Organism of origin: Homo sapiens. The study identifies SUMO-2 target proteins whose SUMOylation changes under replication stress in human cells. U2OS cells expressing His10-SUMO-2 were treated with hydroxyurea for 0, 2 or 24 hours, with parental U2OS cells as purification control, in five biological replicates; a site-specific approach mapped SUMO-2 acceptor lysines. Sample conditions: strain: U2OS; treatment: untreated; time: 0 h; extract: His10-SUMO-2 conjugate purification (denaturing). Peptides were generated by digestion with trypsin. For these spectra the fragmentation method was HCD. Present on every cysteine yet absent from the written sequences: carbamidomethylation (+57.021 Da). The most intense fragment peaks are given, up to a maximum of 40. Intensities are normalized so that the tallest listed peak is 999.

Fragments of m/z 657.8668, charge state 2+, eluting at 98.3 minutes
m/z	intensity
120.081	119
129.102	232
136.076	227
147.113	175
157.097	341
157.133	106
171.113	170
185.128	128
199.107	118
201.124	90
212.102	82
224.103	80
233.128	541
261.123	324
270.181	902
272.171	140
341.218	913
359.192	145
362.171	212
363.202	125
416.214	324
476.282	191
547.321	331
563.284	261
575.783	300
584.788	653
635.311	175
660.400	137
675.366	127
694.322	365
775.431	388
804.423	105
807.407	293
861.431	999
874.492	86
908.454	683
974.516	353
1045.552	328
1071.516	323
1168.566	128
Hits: {"[Carbamyl]-LIALGEENATLK": "99%"}
Modifications: carbamylation on the N-terminus
Calculated monoisotopic mass: 1313.7191 Da
Cleavages seen: 6 of 11
From protein: Nuclear factor interleukin-3-regulated protein (NFIL3, Q16649)
Protein's organism: Homo sapiens
Observed mass: 1313.719 Da
Order not shown by the fragments: G5-E6, E7-L11
Ions assigned:
129.102  a1
147.113  y1
157.097  b1
270.181  b2
341.218  b3
675.366  y6
861.431  y8
974.516  y9
1045.552  y10